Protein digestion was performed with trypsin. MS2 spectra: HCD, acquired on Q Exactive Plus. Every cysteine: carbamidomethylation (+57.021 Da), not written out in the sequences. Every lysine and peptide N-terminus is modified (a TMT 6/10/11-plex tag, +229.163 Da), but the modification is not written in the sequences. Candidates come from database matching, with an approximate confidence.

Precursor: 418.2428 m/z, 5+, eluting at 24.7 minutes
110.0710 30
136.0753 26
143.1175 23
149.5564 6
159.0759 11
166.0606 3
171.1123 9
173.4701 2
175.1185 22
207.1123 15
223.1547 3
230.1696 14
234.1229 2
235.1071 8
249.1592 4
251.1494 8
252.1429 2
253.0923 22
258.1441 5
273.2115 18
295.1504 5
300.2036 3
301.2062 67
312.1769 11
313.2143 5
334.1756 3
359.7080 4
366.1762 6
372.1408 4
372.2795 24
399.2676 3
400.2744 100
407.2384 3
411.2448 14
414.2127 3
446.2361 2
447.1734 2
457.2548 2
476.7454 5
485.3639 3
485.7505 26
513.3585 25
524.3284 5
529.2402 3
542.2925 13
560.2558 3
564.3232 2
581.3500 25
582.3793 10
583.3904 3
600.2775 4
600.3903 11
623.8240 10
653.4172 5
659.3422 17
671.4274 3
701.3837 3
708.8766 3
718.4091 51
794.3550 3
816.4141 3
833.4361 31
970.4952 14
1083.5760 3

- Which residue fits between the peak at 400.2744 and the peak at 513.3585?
  The gap comes to 113.0841. The residue that fits is leucine or isoleucine (L/I), residue mass 113.0841.

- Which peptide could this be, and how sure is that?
  AVLSAVAYLHDHGIVHR, probability 90%

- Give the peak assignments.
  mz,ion
110.0710,imm. H
136.0753,imm. Y
143.1175,int(AV-CO)
159.0759,int(SA)
171.1123,int(AV)
175.1185,y1
207.1123,int(AY-CO)
223.1547,int(LH-CO)
230.1696,cleaved tag
235.1071,int(AY)
251.1494,int(LH)
253.0923,int(HD)
258.1441,int(SAV)
273.2115,a1
295.1504,y2-NH3
301.2062,b1
312.1769,y2
334.1756,int(VAY)
359.7080,y6 2+
366.1762,int(LHD)
372.2795,a2
400.2744,b2
407.2384,int(HGIV)
411.2448,y3
414.2127,int(YLH)
447.1734,int(HDHG)
476.7454,y8-H2O 2+
485.3639,a3
485.7505,y8 2+
513.3585,b3
524.3284,y4
529.2402,int(YLHD)
542.2925,y9 2+
564.3232,y5-NH3
581.3500,y5
582.3793,b4-H2O
600.3903,b4
623.8240,y10 2+
653.4172,b5-H2O
659.3422,y11 2+
671.4274,b5
701.3837,y6-NH3
708.8766,y12 2+
718.4091,y6
816.4141,y7-NH3
833.4361,y7
970.4952,y8
1083.5760,y9